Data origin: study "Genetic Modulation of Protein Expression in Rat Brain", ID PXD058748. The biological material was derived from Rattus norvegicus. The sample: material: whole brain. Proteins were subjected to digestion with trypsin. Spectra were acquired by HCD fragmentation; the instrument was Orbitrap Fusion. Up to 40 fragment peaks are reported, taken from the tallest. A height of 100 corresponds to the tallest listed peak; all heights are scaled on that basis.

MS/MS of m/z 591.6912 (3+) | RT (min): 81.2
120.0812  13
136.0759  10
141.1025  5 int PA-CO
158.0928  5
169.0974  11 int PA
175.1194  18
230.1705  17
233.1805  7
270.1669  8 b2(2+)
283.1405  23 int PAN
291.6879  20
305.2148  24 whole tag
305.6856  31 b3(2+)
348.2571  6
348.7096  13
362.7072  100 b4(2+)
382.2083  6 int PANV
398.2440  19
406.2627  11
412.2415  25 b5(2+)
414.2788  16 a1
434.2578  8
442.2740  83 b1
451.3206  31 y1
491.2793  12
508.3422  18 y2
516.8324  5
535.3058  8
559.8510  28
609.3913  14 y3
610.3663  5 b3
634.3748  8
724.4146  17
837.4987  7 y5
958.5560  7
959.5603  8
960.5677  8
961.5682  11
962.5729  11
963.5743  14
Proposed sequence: [+304.2071]-HPANVILDTGK[+304.2071] (99%)
Formula: C67[13C]14H135N17[15N]4O22
Calculated mass: 1772.0442 Da
Precursor error: +4.3 ppm
Backbone bonds with an ion: 9 of 10
Measured neutral mass: 1772.052 Da
Order taken from the database: L7-D8